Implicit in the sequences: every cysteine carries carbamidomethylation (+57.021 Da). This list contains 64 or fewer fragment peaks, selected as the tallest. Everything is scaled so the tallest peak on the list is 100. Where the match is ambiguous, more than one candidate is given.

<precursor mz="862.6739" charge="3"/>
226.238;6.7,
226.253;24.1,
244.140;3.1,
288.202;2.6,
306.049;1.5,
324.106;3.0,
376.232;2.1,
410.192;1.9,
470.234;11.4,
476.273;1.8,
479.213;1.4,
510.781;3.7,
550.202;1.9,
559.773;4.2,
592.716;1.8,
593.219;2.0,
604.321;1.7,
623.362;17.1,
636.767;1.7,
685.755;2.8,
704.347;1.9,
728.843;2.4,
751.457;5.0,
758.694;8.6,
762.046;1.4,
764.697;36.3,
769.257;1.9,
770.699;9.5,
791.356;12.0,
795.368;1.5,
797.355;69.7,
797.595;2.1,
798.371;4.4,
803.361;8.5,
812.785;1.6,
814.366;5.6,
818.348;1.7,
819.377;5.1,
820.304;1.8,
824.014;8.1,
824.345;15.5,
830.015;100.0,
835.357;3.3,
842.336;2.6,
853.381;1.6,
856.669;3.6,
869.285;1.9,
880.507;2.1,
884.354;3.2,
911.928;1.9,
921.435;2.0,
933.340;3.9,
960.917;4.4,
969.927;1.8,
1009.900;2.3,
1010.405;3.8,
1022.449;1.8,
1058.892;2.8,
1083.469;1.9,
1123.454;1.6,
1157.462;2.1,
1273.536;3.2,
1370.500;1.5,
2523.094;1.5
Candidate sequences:
- RSPEPHDS[Phospho]S[Phospho]EADS[Phospho]AEKPTHIR - 0.98
Modifications: phosphorylation on S8, phosphorylation on S9 and phosphorylation on S13
Chemical formula: C96H155N32O46P3
Precursor mass error: +0.5 ppm
Matched intensity: 42%
Measured neutral mass: 2585.000 Da
Peak identities:
ion	m/z
y2	288.20
y5	623.36
y6	751.46
y6^2	376.23
y7	880.51
y8^2	476.27
y9^2	559.77
y17^2	1058.89
b2	244.14
b4	470.23
b6	704.35
b7	819.38
b7^2	410.19
y9-98^2	510.78
y17-98^2	1009.90
b10-98^2	592.72
b12-98	1370.50
b12-98^2	685.76
b13-98^2	769.26
b15-98^2	869.29
b16-98^2	933.34
b20-98^2	1157.46
precursor-98^3	830.02
precursor-18^3	856.67
b10-98^2 13C	593.22
y17-98^2 13C	1010.41

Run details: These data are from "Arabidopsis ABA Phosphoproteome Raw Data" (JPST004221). Sampled organism(s): Arabidopsis thaliana. Protein digestion was performed with trypsin. Recorded with HCD fragmentation (instrument: Q Exactive).